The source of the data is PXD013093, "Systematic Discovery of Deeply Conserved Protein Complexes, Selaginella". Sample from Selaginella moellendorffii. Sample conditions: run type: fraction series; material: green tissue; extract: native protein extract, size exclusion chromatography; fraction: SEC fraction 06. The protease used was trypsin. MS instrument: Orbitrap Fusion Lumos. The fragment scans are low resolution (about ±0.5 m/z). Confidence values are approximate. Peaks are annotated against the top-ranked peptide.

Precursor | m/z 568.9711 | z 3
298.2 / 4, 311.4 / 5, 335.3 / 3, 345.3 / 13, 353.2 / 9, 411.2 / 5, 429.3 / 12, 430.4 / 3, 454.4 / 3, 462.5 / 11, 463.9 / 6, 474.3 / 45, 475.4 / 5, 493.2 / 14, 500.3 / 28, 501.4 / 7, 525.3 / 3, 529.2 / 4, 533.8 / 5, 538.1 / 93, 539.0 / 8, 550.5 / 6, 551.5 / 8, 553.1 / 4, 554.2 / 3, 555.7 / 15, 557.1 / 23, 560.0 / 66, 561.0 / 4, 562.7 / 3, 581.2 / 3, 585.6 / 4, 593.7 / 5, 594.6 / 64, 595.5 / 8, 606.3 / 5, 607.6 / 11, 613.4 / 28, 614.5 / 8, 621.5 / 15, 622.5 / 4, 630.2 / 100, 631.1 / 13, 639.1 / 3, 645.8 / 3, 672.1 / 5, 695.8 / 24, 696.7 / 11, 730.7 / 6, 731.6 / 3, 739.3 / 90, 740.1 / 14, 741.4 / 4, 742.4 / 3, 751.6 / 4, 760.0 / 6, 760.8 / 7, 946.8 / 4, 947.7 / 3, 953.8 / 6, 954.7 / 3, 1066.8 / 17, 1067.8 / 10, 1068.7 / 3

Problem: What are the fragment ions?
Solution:
298.2	b3-H2O
345.3	y3
474.3	y4
475.4	y4 isotope
493.2	y13 3+
500.3	b5-H2O
501.4	b5-H2O isotope
538.1	y9 2+
594.6	y10 2+
607.6	b11-H2O 2+
613.4	b6-H2O
614.5	b6-H2O isotope
621.5	y5
622.5	y5 isotope
630.2	y11 2+
695.8	y12 2+
739.3	y13 2+

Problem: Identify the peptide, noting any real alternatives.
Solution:
- EVSMALKPDLFEGLR (confidence 0.99)

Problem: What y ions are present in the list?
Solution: y3, y4, y5, y9, y10, y11, y12 and y13.

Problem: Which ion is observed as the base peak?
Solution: For m/z 630.2, the assignment is y11 2+: the last 11 residues (ALKPDLFEGLR), charge 2+.

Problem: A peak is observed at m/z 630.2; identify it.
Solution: The peak at m/z 630.2 comes from y11 2+, that is, the last 11 residues (ALKPDLFEGLR), charge 2+.

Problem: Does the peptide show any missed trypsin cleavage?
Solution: No site was missed.